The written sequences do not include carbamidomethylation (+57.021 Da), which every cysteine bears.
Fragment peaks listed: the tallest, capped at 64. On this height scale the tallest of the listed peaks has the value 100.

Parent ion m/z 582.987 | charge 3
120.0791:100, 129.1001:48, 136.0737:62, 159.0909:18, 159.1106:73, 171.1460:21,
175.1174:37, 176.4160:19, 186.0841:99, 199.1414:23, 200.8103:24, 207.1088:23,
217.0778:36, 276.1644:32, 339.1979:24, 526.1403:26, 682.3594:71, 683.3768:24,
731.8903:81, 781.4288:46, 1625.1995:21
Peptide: ANVVINLIGREYETR
Conf.: 0.90
Runners-up: none close
Modifications: none; Share of listed intensity explained: 52%; Backbone bonds with an ion: 5 of 14; Protein's organism: Arabidopsis thaliana; Neutral mass: 1745.939 Da; Order taken from the database: A1-N2, I5-E13
Assignments:
136.07,immonium Y
171.15,internal-VV-28
175.12,y1
186.08,b2
199.14,internal-VV
276.16,y2
682.36,y11^2+
731.89,y12^2+
781.43,y13^2+

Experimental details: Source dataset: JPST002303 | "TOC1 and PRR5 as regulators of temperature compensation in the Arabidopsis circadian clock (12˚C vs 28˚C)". The biological material was derived from Arabidopsis thaliana. The digesting enzyme was trypsin. Instrument = Orbitrap Exploris 480; fragmentation = HCD.